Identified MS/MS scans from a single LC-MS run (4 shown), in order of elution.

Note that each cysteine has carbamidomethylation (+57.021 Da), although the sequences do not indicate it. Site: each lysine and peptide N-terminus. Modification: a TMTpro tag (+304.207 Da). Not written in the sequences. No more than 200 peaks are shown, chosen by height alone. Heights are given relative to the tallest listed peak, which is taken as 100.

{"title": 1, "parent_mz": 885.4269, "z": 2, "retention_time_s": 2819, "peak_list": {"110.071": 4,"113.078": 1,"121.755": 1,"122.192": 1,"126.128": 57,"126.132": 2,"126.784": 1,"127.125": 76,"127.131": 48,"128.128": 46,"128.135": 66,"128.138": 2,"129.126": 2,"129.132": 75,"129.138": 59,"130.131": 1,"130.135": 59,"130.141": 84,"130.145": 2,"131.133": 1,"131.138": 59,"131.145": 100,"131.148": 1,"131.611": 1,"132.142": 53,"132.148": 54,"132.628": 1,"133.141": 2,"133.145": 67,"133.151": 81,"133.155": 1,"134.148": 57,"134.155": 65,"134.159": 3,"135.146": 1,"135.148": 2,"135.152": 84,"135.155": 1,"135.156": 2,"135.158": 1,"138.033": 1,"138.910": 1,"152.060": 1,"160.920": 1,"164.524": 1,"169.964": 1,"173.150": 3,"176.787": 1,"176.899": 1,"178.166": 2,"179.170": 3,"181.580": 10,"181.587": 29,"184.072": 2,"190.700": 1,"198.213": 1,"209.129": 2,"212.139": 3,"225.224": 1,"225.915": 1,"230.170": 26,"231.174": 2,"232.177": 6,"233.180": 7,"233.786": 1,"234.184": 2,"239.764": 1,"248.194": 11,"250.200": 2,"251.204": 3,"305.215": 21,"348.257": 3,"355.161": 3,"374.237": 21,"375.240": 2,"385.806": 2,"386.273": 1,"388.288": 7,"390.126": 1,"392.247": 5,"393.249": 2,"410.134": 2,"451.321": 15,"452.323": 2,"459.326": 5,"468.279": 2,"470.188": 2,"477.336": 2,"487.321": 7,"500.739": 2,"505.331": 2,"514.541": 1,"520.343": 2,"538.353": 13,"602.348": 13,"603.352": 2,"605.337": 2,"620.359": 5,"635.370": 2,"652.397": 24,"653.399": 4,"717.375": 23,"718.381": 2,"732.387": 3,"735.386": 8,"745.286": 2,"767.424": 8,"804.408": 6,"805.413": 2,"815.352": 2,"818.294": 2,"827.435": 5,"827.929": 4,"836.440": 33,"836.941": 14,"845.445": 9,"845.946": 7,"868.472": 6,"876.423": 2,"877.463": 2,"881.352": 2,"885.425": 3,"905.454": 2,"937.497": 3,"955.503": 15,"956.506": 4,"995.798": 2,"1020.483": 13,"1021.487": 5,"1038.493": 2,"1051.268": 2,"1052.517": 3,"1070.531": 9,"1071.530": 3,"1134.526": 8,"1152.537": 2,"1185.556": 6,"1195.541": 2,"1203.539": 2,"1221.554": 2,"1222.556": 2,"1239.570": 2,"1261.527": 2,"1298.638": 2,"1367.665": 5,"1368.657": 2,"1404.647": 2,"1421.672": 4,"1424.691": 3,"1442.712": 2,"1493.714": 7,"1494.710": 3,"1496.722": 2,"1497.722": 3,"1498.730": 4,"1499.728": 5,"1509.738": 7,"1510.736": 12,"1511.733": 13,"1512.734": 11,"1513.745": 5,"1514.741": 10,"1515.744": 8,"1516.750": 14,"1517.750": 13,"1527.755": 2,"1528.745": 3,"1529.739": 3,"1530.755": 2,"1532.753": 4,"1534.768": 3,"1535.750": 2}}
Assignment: S(+79.97)IDDSTDNSK
Reliability: 99%
Could also be: nothing close
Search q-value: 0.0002; Measured neutral mass: 1768.839 Da
Interpreted peaks: 126.13: tag reporter, 126.13: tag reporter, 127.13: tag reporter, 127.13: tag reporter, 128.13: tag reporter, 128.14: tag reporter, 128.14: tag reporter, 129.13: tag reporter, 129.13: tag reporter, 129.14: tag reporter, 130.13: tag reporter, 130.14: tag reporter, 130.14: tag reporter, 130.15: tag reporter, 131.13: tag reporter, 131.14: tag reporter, 131.15: tag reporter, 131.15: tag reporter, 132.14: tag reporter, 132.15: tag reporter, 133.14: tag reporter, 133.15: tag reporter, 133.15: tag reporter, 133.16: tag reporter, 134.15: tag reporter, 134.16: tag reporter, 134.16: tag reporter, 135.15: tag reporter, 135.15: tag reporter, 135.15: tag reporter, 135.16: tag reporter, 135.16: tag reporter, 135.16: tag reporter, 305.22: cleaved tag, 451.32: y1, 452.32: y1+i, 487.32: b2-H3PO4, 520.34: y2-H2O, 538.35: y2, 602.35: b3-H3PO4, 603.35: b3-H3PO4+i, 635.37: y3-NH3, 652.40: y3, 653.40: y3+i, 717.38: b4-H3PO4, 718.38: b4-H3PO4+i, 767.42: y4, 804.41: b5-H3PO4, 805.41: b5-H3PO4+i, 815.35: b4, 836.44: p-H3PO4^2, 836.94: p-H3PO4^2+i, 868.47: y5, 876.42: p-H2O^2, 885.43: p^2, 905.45: b6-H3PO4, 937.50: y6-H2O, 955.50: y6, 956.51: y6+i, 1020.48: b7-H3PO4, 1021.49: b7-H3PO4+i, 1052.52: y7-H2O, 1070.53: y7, 1071.53: y7+i, 1134.53: b8-H3PO4, 1185.56: y8, 1221.55: b9-H3PO4, 1222.56: b9-H3PO4+i, 1298.64: y9

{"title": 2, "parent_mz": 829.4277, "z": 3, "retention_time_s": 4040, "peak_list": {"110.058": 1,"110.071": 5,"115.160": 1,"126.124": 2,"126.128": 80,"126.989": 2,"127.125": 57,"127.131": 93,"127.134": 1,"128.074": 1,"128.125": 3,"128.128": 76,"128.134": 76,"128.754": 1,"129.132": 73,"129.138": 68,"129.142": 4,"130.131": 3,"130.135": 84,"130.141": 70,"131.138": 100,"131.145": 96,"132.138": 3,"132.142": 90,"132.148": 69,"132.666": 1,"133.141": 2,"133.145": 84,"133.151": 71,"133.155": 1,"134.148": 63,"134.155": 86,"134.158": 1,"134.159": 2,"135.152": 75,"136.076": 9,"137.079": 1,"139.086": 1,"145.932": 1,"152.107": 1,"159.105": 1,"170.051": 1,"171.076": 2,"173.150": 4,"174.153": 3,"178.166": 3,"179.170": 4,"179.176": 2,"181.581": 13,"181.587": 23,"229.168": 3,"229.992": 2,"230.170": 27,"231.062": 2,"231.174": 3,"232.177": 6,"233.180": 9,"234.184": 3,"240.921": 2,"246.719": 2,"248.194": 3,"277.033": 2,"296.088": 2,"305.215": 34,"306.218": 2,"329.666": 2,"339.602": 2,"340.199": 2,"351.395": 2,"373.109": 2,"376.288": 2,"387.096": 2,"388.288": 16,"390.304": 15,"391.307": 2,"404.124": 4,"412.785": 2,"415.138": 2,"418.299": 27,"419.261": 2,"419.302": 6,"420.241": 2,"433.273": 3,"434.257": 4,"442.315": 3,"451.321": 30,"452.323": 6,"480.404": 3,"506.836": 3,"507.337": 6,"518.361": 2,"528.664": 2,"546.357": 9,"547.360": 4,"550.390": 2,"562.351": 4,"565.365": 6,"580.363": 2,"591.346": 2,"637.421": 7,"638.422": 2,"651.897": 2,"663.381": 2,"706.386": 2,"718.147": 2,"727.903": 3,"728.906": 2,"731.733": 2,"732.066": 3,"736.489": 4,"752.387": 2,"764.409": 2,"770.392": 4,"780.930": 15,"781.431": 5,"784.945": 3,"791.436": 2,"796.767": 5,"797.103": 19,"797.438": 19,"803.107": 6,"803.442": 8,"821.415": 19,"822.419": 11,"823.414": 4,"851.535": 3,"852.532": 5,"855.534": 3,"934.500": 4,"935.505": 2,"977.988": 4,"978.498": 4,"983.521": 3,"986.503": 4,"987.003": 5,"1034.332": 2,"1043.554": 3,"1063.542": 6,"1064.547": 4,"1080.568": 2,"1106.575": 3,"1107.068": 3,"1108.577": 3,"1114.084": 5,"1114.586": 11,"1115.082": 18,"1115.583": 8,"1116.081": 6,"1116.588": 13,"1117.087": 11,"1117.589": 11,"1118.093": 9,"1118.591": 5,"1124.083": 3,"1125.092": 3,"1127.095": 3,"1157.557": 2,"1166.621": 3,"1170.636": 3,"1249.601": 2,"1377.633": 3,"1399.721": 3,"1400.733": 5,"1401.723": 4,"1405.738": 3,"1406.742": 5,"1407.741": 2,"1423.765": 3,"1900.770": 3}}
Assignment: IQCDIEES(+79.97)DEKK
Reliability: 99%
Could also be: nothing close
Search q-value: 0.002; Measured neutral mass: 2485.261 Da
Interpreted peaks: 126.12: tag reporter, 126.13: tag reporter, 127.13: tag reporter, 127.13: tag reporter, 127.13: tag reporter, 128.13: tag reporter, 128.13: tag reporter, 128.13: tag reporter, 129.13: tag reporter, 129.14: tag reporter, 129.14: tag reporter, 130.13: tag reporter, 130.14: tag reporter, 130.14: tag reporter, 131.14: tag reporter, 131.15: tag reporter, 132.14: tag reporter, 132.14: tag reporter, 132.15: tag reporter, 133.14: tag reporter, 133.15: tag reporter, 133.15: tag reporter, 133.16: tag reporter, 134.15: tag reporter, 134.16: tag reporter, 134.16: tag reporter, 134.16: tag reporter, 135.15: tag reporter, 305.22: cleaved tag, 306.22: cleaved tag+i, 390.30: a1, 391.31: a1+i, 404.12: internal QCD, 418.30: b1, 419.30: b1+i, 442.32: y2^2, 451.32: y1, 452.32: y1+i, 506.84: y3^2, 518.36: a2, 546.36: b2, 547.36: b2+i, 663.38: y6-H3PO4^2, 706.39: b3, 727.90: y7-H3PO4^2, 796.77: p-H3PO4^3, 821.42: b4, 822.42: b4+i, 934.50: b5, 935.51: b5+i, 1063.54: b6, 1064.55: b6+i

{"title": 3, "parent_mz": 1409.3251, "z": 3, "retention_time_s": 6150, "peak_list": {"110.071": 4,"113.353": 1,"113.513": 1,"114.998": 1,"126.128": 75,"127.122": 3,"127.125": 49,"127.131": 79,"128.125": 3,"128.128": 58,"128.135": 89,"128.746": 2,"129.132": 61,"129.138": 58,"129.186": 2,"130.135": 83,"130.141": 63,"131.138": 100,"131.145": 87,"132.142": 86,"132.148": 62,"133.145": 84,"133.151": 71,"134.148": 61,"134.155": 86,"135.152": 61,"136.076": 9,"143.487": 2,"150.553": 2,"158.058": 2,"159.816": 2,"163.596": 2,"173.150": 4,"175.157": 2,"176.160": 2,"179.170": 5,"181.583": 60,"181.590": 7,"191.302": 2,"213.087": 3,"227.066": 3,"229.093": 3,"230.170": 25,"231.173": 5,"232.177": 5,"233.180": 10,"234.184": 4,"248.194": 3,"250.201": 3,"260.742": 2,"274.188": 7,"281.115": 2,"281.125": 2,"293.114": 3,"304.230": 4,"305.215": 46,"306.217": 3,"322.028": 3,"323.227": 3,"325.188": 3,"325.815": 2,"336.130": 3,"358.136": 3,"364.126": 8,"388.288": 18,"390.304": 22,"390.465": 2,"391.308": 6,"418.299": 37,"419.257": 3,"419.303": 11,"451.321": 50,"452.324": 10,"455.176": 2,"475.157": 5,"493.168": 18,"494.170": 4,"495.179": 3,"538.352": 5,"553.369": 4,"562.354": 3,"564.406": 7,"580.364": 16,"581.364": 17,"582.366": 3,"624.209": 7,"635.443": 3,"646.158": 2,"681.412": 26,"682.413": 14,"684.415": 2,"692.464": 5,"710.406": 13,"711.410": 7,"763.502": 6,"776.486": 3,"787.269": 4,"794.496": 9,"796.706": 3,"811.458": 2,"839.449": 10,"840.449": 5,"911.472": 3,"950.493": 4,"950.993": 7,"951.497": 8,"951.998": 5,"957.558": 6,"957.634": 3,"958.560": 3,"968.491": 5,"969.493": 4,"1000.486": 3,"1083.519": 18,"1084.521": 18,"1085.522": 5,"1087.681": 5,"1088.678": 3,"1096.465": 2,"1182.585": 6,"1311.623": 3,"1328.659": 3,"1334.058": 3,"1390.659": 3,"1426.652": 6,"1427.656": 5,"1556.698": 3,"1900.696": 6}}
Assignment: LYEEEDVEDEVADDNKT(+79.97)DNENNYITEK
Reliability: 95%
Could also be: nothing close
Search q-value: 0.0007; Measured neutral mass: 4224.953 Da
Interpreted peaks: 126.13: tag reporter, 127.12: tag reporter, 127.13: tag reporter, 127.13: tag reporter, 128.13: tag reporter, 128.13: tag reporter, 128.14: tag reporter, 129.13: tag reporter, 129.14: tag reporter, 130.14: tag reporter, 130.14: tag reporter, 131.14: tag reporter, 131.15: tag reporter, 132.14: tag reporter, 132.15: tag reporter, 133.15: tag reporter, 133.15: tag reporter, 134.15: tag reporter, 134.16: tag reporter, 135.15: tag reporter, 136.08: immonium Y, 305.22: cleaved tag, 306.22: cleaved tag+i, 358.14: internal NEN, 390.30: a1, 391.31: a1+i, 418.30: b1, 419.30: b1+i, 451.32: y1, 452.32: y1+i, 553.37: a2, 562.35: y2-H2O, 580.36: y2, 581.36: b2, 582.37: b2+i, 681.41: y3, 682.41: y3+i, 710.41: b3, 711.41: b3+i, 776.49: y4-H2O, 794.50: y4, 811.46: a4, 839.45: b4, 840.45: b4+i, 957.56: y5, 958.56: y5+i, 968.49: b5, 969.49: b5+i, 1083.52: b6, 1084.52: b6+i, 1085.52: b6+2i, 1182.59: b7, 1311.62: b8, 1426.65: b9, 1427.66: b9+i

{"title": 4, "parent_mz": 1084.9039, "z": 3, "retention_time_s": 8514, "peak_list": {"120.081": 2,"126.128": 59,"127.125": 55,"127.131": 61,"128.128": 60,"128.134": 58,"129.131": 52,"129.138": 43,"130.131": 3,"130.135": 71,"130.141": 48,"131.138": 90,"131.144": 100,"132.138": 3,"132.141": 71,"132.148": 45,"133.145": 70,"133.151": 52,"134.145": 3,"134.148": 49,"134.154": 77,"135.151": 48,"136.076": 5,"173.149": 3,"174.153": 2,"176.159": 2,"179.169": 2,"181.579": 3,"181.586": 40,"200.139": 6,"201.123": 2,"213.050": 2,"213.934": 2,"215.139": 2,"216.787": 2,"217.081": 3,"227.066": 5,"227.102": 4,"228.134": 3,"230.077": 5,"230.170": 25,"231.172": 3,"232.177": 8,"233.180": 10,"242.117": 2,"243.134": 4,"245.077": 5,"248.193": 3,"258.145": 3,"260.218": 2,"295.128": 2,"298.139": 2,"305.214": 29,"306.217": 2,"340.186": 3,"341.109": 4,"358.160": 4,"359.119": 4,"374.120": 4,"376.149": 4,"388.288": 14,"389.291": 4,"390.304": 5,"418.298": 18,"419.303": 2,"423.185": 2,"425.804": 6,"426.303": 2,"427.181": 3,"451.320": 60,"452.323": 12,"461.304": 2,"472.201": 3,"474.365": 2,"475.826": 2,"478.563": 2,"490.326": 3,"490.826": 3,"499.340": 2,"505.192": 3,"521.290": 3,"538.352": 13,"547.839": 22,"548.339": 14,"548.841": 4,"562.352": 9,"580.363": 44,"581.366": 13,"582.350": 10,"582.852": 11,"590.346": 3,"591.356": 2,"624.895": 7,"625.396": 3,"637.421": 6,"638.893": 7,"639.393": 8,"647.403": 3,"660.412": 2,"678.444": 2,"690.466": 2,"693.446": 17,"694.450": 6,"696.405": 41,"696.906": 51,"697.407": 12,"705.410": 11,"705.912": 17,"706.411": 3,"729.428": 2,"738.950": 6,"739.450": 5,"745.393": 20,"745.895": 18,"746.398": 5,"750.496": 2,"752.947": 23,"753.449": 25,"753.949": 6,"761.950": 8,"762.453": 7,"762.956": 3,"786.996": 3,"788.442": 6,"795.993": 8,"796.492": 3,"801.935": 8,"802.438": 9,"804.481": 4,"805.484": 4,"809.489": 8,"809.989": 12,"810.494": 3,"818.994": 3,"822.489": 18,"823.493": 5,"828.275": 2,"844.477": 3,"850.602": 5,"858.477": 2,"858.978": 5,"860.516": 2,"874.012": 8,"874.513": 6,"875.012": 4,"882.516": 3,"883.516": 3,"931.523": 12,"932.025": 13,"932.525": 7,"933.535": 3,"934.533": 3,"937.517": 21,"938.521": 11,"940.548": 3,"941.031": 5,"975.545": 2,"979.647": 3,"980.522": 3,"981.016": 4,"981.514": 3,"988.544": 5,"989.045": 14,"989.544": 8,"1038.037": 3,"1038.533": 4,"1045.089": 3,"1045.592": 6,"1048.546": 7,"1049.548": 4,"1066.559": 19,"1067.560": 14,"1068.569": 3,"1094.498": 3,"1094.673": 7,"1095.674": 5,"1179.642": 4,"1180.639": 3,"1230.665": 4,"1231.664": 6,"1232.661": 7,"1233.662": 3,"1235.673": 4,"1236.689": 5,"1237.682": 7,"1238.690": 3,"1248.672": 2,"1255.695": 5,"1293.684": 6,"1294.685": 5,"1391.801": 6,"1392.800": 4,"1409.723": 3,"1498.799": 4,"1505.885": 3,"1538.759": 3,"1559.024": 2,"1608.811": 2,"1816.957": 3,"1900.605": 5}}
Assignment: LKEDS(+79.97)LDLIEDNIEDEIEK
Reliability: 99%
Could also be: nothing close
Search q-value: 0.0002; Measured neutral mass: 3251.690 Da
Interpreted peaks: 126.13: tag reporter, 127.13: tag reporter, 127.13: tag reporter, 128.13: tag reporter, 128.13: tag reporter, 129.13: tag reporter, 129.14: tag reporter, 130.13: tag reporter, 130.14: tag reporter, 130.14: tag reporter, 131.14: tag reporter, 131.14: tag reporter, 132.14: tag reporter, 132.14: tag reporter, 132.15: tag reporter, 133.15: tag reporter, 133.15: tag reporter, 134.15: tag reporter, 134.15: tag reporter, 134.15: tag reporter, 135.15: tag reporter, 200.14: internal NI-CO, 215.14: internal IE-CO, 217.08: internal ED-CO, 227.07: internal ED-H2O, 228.13: internal NI, 230.08: internal DN, 243.13: internal IE, 245.08: internal ED, 305.21: cleaved tag, 306.22: cleaved tag+i, 341.11: internal EDN-H2O, 358.16: internal IED, 359.12: internal EDN, 374.12: internal EDE, 390.30: a1, 418.30: b1, 419.30: b1+i, 425.80: b2^2, 426.30: b2^2+i, 451.32: y1, 452.32: y1+i, 472.20: internal IEDN, 490.33: b3^2, 490.83: b3^2+i, 547.84: b4^2, 548.34: b4^2+i, 548.84: b4^2+2i, 562.35: y2-H2O, 580.36: y2, 581.37: y2+i, 582.35: b5-H3PO4^2, 582.85: b5-H3PO4^2+i, 638.89: b6-H3PO4^2, 639.39: b6-H3PO4^2+i, 693.45: y3, 694.45: y3+i, 696.41: b7-H3PO4^2, 696.91: b7-H3PO4^2+i, 697.41: b7-H3PO4^2+2i, 745.39: b7^2, 745.90: b7^2+i, 746.40: b7^2+2i, 752.95: b8-H3PO4^2, 753.45: b8-H3PO4^2+i, 753.95: b8-H3PO4^2+2i, 801.94: b8^2, 802.44: b8^2+i, 804.48: y4-H2O, 809.49: b9-H3PO4^2, 809.99: b9-H3PO4^2+i, 810.49: b9-H3PO4^2+2i, 822.49: y4, 823.49: y4+i, 850.60: b2, 858.48: b9^2, 874.01: b10-H3PO4^2, 874.51: b10-H3PO4^2+i, 875.01: b10-H3PO4^2+2i, 931.52: b11-H3PO4^2, 932.03: b11-H3PO4^2+i, 932.53: b11-H3PO4^2+2i, 937.52: y5, 938.52: y5+i, 979.65: b3, 988.54: b12-H3PO4^2, 1045.09: b13-H3PO4^2, 1045.59: b13-H3PO4^2+i, 1048.55: y6-H2O, 1049.55: y6-H2O+i, 1066.56: y6, 1067.56: y6+i, 1068.57: y6+2i, 1094.67: b4, 1095.67: b4+i, 1179.64: y7, 1180.64: y7+i, 1293.68: y8, 1294.69: y8+i, 1391.80: b7-H3PO4, 1392.80: b7-H3PO4+i

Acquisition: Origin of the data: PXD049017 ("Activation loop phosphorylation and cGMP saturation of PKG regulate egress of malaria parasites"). The sample originates from Plasmodium falciparum 3D7. Conditions of this sample: strain: 3D7; material: schizonts; treatment: compound 2 for 2 h then washout for 15 min; extract: phosphopeptides (SMOAC TiO2 and Fe-NTA), high pH reversed-phase fraction; tmt mix: PKG-GFP control, pkg T695A and pkg T695E lines (rapamycin treated), 3 biological x 2 technical replicates; fraction: 4. Enzyme used for proteolysis: trypsin. Tandem mass spectra were obtained on Orbitrap Eclipse by means of HCD fragmentation.